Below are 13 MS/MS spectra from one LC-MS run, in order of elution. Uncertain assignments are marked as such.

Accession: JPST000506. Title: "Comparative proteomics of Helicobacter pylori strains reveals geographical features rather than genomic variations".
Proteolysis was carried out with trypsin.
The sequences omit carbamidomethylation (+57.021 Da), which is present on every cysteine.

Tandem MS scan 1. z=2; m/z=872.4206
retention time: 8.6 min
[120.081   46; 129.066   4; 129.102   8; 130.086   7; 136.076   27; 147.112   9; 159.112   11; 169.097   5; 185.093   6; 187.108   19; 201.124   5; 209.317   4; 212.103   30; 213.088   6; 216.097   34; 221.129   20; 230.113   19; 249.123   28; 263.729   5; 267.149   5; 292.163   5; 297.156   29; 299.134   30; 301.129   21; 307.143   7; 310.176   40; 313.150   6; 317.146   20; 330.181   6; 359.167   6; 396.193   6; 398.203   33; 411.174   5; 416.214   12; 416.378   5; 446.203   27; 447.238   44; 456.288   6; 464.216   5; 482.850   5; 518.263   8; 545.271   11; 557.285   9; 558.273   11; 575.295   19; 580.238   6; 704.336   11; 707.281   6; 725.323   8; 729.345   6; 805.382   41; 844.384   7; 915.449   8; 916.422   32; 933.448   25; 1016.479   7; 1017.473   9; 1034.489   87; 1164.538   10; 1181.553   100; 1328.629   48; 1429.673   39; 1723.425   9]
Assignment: VSQTFFTQTEQHYK 99%
Theoretical neutral mass: 1742.8264 Da | Taxon: Helicobacter pylori | Residues whose order the peaks leave open: V1-S2
Peaks accounted for: imm F at 120.081, y1-H2O at 129.102, y1-NH3 at 130.086, imm Y at 136.076, y1 at 147.112, a2 at 159.112, b2-H2O at 169.097, b2 at 187.108, QT-H2O internal at 212.103, SQ internal at 216.097, TF-CO internal at 221.129, QT internal at 230.113, TF internal at 249.123, y2-H2O at 292.163, b3-H2O at 297.156, SQT-H2O internal at 299.134, HY internal at 301.129, y2 at 310.176, SQT internal at 317.146, TFF internal at 396.193, b4-H2O at 398.203, b4 at 416.214, y3 at 447.238, SQTF internal at 464.216, b5-H2O at 545.271, y4-H2O at 557.285, y4-NH3 at 558.273, y4 at 575.295, y5 at 704.336, y6 at 805.382, y7-NH3 at 916.422, y7 at 933.448, y8-H2O at 1016.479, y8-NH3 at 1017.473, y8 at 1034.489, y9-NH3 at 1164.538, y9 at 1181.553, y10 at 1328.629, y11 at 1429.673

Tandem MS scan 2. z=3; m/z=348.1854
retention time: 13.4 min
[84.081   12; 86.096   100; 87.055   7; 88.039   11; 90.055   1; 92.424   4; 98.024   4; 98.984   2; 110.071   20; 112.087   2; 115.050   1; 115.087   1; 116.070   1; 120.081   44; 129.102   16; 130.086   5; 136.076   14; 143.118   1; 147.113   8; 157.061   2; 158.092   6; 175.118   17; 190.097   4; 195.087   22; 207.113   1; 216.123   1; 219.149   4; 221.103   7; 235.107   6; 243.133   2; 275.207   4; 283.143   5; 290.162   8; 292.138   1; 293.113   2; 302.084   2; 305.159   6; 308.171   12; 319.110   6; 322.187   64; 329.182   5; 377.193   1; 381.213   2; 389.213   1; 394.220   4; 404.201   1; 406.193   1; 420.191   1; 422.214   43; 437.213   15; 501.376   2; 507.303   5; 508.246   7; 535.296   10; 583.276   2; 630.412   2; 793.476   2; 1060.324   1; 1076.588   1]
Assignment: HGINIADFR 99%
Theoretical neutral mass: 1041.5356 Da | Residues whose order the peaks leave open: H1-G2
Peaks accounted for: imm L/I at 86.096, imm N at 87.055, imm D at 88.039, imm H at 110.071, imm R-NH3 at 112.087, imm F at 120.081, y1-NH3 at 158.092, y1 at 175.118, b2 at 195.087, b3-H2O at 290.162, y2-NH3 at 305.159, b3 at 308.171, y2 at 322.187, a4 at 394.220, b4-H2O at 404.201, y3-NH3 at 420.191, b4 at 422.214, y3 at 437.213, a5 at 507.303, y4 at 508.246, b5 at 535.296

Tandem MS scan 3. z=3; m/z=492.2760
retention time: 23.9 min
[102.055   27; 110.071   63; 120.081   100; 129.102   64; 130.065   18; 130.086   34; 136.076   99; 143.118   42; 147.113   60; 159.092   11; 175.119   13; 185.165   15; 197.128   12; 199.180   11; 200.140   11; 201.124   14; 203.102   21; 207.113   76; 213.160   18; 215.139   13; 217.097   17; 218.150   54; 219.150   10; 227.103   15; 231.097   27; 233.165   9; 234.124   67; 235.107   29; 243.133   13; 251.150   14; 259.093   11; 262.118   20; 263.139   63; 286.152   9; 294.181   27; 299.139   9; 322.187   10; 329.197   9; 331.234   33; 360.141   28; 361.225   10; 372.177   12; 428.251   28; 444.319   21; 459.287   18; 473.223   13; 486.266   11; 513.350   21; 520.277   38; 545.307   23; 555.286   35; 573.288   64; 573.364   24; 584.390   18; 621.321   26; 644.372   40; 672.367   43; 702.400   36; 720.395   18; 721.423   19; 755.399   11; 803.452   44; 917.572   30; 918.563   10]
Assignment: ERLSSVTEEIIAK 99%
Theoretical neutral mass: 1473.8039 Da | Residues whose order the peaks leave open: E1-R2, L3-S4, S5-V6
Peaks accounted for: a1 at 102.055, y1-H2O at 129.102, y1-NH3 at 130.086, y1 at 147.113, y2-H2O at 200.140, y2-NH3 at 201.124, y2 at 218.150, b2 at 286.152, y3 at 331.234, TEE internal at 360.141, EEI internal at 372.177, y4 at 444.319, TEEI internal at 473.223, b4 at 486.266, b5-H2O at 555.286, y5 at 573.364, a6 at 644.372, b6 at 672.367, y6 at 702.400, b7-H2O at 755.399, y7 at 803.452

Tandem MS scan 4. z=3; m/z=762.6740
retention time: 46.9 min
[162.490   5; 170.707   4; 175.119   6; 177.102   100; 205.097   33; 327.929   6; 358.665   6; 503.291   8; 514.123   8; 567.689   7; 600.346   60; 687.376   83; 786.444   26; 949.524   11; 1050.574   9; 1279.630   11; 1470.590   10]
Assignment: GFDGSFSDGHNDTYVSPSQIR 90%
Theoretical neutral mass: 2284.9985 Da | Taxon: Helicobacter pylori | Residues whose order the peaks leave open: G1-F2, D3-H10, N11-D12, S18-I20
Peaks accounted for: y1 at 175.119, a2 at 177.102, b2 at 205.097, y4 at 503.291, y5 at 600.346, y6 at 687.376, y7 at 786.444, y8 at 949.524, y9 at 1050.574, y11 at 1279.630

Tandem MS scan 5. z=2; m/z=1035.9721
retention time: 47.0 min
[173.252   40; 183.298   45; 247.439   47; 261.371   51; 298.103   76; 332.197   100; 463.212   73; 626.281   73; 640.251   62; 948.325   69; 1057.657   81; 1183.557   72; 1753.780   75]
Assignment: FLALEQSHNEEFYGSGDK 60%; alternatively another sequence or form 40%
Peaks accounted for: b3 at 332.197, y5 at 463.212, y6 at 626.281

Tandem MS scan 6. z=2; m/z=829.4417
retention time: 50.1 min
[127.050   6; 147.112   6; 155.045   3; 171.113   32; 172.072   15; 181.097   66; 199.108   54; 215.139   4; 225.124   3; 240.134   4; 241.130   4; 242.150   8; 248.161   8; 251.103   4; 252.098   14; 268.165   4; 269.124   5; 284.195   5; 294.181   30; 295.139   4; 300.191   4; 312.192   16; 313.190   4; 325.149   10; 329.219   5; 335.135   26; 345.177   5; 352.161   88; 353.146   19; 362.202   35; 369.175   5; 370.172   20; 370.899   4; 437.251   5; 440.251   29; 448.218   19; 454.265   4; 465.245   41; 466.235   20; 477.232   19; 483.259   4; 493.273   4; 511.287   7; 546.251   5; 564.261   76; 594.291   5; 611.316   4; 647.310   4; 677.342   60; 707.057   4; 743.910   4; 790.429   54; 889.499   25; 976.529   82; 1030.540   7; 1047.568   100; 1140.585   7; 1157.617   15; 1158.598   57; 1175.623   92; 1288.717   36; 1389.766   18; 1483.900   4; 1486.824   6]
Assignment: GNPTIQASVILSDNTK 99%
Theoretical neutral mass: 1656.8683 Da | Taxon: Helicobacter pylori | Residues whose order the peaks leave open: G1-N2
Peaks accounted for: y1 at 147.112, b2-NH3 at 155.045, PT-CO internal at 171.113, b2 at 172.072, PT-H2O internal at 181.097, PT internal at 199.108, TI internal at 215.139, a3 at 241.130, IQ internal at 242.150, y2 at 248.161, b3-NH3 at 252.098, b3 at 269.124, PTI-H2O internal at 294.181, SVI internal at 300.191, PTI internal at 312.192, IQA internal at 313.190, y3-NH3 at 345.177, b4-H2O at 352.161, b4-NH3 at 353.146, y3 at 362.202, b4 at 370.172, PTIQ internal at 440.251, b5-H2O at 465.245, b5-NH3 at 466.235, y4 at 477.232, b5 at 483.259, PTIQA internal at 511.287, y5-H2O at 546.251, y5 at 564.261, b6-NH3 at 594.291, b6 at 611.316, y6 at 677.342, y14^2 at 743.910, y7 at 790.429, y8 at 889.499, y9 at 976.529, y10-NH3 at 1030.540, y10 at 1047.568, y11-H2O at 1157.617, y11-NH3 at 1158.598, y11 at 1175.623, y12 at 1288.717, y13 at 1389.766, y14 at 1486.824

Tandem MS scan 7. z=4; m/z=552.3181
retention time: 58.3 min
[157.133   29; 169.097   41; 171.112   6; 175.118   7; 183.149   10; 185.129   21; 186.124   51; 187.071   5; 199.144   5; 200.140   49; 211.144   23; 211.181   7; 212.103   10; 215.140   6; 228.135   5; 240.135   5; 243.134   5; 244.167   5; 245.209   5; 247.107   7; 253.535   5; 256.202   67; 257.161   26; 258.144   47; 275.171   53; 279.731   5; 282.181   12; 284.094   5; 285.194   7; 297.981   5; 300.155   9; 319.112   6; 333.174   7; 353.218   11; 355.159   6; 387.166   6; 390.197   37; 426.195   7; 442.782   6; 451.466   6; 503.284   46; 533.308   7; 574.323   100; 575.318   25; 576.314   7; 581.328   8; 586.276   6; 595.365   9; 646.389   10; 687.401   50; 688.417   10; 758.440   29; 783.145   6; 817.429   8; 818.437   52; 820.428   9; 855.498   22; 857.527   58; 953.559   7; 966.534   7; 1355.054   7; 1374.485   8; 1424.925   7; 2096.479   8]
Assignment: VGKPNVDKIEGLTPAIAIDQK 90%
Theoretical neutral mass: 2205.2369 Da | Taxon: Helicobacter pylori | Residues whose order the peaks leave open: V1-K3, P4-V6, D7-T13, Q20-K21
Peaks accounted for: b5-NH3^2 at 240.135, y2-H2O at 257.161, y2-NH3 at 258.144, y2 at 275.171, PAI internal at 282.181, b3 at 285.194, IEG internal at 300.155, PAIA internal at 353.218, y3 at 390.197, y4 at 503.284, y5 at 574.323, PAIAID internal at 581.328, b6 at 595.365, y6 at 687.401, y7 at 758.440, y8 at 855.498, b19^2 at 966.534

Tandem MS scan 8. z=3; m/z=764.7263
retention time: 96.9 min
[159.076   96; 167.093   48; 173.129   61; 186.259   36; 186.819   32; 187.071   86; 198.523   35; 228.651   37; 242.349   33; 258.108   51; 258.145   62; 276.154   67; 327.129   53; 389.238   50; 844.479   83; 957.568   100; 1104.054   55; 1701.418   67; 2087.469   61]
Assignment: ADASLDGHFVQGHIDAIGVIEK 90%
Theoretical neutral mass: 2291.1546 Da | Residues whose order the peaks leave open: A1-D2, S4-H13, D15-V19, E21-K22
Peaks accounted for: a2 at 159.076, b2 at 187.071, b3 at 258.108, y2-H2O at 258.145, y2 at 276.154, b4-H2O at 327.129, y3 at 389.238, y8 at 844.479, y9 at 957.568

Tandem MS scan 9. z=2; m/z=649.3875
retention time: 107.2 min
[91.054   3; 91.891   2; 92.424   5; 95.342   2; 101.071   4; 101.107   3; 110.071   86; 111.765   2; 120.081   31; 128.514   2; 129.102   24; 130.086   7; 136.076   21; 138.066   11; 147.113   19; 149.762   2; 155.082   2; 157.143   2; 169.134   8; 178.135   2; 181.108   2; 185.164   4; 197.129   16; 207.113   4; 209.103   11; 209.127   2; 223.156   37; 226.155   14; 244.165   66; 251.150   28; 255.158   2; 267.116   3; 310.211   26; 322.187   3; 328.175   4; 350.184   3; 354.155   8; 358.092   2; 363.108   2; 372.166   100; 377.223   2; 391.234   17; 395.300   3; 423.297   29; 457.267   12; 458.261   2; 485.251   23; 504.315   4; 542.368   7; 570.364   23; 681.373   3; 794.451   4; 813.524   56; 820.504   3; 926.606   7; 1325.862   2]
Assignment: YAHIPVILFPK 99%
Theoretical neutral mass: 1296.7594 Da | Taxon: Helicobacter pylori | Residues whose order the peaks leave open: Y1-H3, P5-V6
Peaks accounted for: imm K at 101.107, imm H at 110.071, imm F at 120.081, y1-H2O at 129.102, y1-NH3 at 130.086, imm Y at 136.076, y1 at 147.113, PV-CO internal at 169.134, AH-CO internal at 181.108, PV internal at 197.129, a2 at 207.113, AH internal at 209.103, HI-CO internal at 223.156, y2-H2O at 226.155, y2 at 244.165, HI internal at 251.150, IPV internal at 310.211, AHI internal at 322.187, b3-H2O at 354.155, b3 at 372.166, y3 at 391.234, IPVI internal at 423.297, b4 at 485.251, y4 at 504.315, PVILF internal at 570.364, b6 at 681.373, b7 at 794.451, y7 at 813.524, y8 at 926.606

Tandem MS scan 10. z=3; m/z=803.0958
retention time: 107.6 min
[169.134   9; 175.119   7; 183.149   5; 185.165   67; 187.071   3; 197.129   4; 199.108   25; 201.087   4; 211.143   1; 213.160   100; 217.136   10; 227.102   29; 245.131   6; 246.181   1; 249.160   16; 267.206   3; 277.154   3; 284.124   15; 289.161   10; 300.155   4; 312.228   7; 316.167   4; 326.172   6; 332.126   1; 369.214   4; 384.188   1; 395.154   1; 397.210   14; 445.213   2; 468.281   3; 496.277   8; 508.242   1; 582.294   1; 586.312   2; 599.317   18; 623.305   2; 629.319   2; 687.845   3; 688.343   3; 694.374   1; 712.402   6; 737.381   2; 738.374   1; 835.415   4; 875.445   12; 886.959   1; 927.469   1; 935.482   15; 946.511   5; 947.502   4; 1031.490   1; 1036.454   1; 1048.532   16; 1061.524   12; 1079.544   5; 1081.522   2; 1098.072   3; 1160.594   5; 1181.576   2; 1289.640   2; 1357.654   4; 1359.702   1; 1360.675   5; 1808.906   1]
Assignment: VIVPEPGELVGGSAARPNVFEGGR 90%
Theoretical neutral mass: 2406.2656 Da | Taxon: Helicobacter pylori | Residues whose order the peaks leave open: V1-I2, P4-E5, G7-L9, G11-R16, P17-E21
Peaks accounted for: VP-CO internal at 169.134, y1 at 175.119, a2 at 185.165, GE internal at 187.071, VP internal at 197.129, PE-CO internal at 199.108, b2 at 213.160, PE internal at 227.102, EPG internal at 284.124, y3 at 289.161, GEL internal at 300.155, b3 at 312.228, VPE internal at 326.172, PGEL internal at 397.210, PGELV internal at 496.277, PEPGEL internal at 623.305, y14^2 at 687.845, y14^2 13C at 688.343, y15^2 at 737.381, y8 at 875.445, y18^2 at 886.959, y19^2 at 935.482, y21^2 at 1048.532, y22^2 at 1098.072, y14-NH3 at 1357.654

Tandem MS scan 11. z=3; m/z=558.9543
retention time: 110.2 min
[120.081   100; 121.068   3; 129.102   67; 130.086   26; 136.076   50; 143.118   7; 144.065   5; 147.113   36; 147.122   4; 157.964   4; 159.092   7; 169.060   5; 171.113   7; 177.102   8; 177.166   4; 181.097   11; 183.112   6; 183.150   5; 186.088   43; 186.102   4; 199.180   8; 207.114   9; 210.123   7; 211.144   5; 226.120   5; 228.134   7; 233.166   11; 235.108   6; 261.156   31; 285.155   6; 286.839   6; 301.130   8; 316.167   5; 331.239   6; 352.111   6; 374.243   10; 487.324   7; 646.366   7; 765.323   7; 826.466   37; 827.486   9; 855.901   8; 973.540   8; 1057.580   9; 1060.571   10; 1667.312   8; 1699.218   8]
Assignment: NTDRDYYFLIINK 90%
Theoretical neutral mass: 1673.8413 Da | Residues whose order the peaks leave open: N1-Y6, Y7-L9
Peaks accounted for: imm F at 120.081, y1-H2O at 129.102, y1-NH3 at 130.086, imm Y at 136.076, y1 at 147.113, IN internal at 228.134, b4-H2O^2 at 235.108, y2 at 261.156, y3 at 374.243, y4 at 487.324, b6 at 765.323

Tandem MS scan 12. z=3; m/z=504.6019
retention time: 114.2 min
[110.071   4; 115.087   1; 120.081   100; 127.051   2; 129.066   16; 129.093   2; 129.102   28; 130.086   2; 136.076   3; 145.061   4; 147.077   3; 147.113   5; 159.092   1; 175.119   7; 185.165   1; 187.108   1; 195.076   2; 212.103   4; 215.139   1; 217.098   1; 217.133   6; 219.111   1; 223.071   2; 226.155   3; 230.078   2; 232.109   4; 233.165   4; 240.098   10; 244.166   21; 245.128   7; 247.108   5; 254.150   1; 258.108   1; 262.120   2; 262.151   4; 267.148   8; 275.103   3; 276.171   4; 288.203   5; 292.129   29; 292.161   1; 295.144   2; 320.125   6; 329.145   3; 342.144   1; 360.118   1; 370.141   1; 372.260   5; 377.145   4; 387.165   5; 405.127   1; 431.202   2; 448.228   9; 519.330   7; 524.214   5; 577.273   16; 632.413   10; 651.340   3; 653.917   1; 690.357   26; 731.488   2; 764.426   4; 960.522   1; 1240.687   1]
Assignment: EQFFNDVLFKPK 99%
Theoretical neutral mass: 1510.7820 Da | Residues whose order the peaks leave open: E1-Q2, F3-D6
Peaks accounted for: imm F at 120.081, y1-H2O at 129.102, y1-NH3 at 130.086, y1 at 147.113, y2-H2O at 226.155, b2-H2O at 240.098, y2 at 244.166, b2 at 258.108, NDV internal at 329.145, y3 at 372.260, FND internal at 377.145, b3-H2O at 387.165, y4 at 519.330, FFND internal at 524.214, y5 at 632.413, y6 at 731.488

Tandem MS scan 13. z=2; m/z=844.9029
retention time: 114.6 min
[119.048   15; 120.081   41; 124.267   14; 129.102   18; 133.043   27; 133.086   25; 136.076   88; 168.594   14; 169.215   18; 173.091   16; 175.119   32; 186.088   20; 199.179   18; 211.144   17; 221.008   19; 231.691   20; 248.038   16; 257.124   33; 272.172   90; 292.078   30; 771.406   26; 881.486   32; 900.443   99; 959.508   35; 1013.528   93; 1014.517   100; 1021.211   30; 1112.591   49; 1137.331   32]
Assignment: EGVCMVLEIEEQPR 90%
Theoretical neutral mass: 1687.7909 Da | Residues whose order the peaks leave open: E1-M5, I9-Q12
Peaks accounted for: imm C(cam) at 133.043, y1 at 175.119, y2 at 272.172, y6 at 771.406, y7 at 900.443, y8 at 1013.528, y9 at 1112.591